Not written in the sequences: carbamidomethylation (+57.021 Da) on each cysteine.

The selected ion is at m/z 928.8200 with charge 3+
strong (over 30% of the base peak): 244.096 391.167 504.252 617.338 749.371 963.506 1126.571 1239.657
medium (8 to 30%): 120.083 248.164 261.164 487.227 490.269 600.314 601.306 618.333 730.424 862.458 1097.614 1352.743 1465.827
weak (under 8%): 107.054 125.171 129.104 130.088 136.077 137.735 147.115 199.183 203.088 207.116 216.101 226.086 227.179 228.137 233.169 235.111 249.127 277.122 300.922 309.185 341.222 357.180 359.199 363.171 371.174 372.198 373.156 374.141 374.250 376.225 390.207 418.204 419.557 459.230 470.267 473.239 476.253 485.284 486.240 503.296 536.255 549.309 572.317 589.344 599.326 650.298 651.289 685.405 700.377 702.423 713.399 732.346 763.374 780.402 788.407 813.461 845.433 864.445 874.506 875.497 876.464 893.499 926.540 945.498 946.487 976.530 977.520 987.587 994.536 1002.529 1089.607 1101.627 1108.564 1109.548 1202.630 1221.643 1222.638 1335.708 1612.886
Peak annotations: 147.115: y1 +K, 788.407: y6, 1097.614: y9 +PLV, 549.309: y9 2+, 1465.827: y13, 1002.529: y19 2+, 235.111: b2 +SF, 129.104: y1-H2O, 130.088: y1-NH3, 536.255: b5-H2O, 650.298: b6-H2O, 651.289: b6-NH3, 207.116: a2, 120.083: immonium F, 136.077: immonium Y
Call: SFFTANIFGYGGGPASIPLVFHEVEK
Probability: 60%
Other candidates: another sequence or form, 40%
Measured neutral mass: 2783.438 Da
Likely co-fragmented peptide: NEFLILYTLMQNQTK (2+, m/z 928.49): 244.096: b2, 248.164: y2, 376.225: y3, 391.167: b3, 490.269: y4, 504.252: b4, 617.338: b5, 618.333: y5, 730.424: b6, 749.371: y6, 862.458: y7, 963.506: y8, 994.536: b8, 1126.571: y9, 1239.657: y10, 1352.743: y11

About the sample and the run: The sample: material: bacterial cells; medium: meat simulation medium; time: exponential growth phase. The protease here was trypsin. Instrument = Q Exactive HF-X; fragmentation = HCD.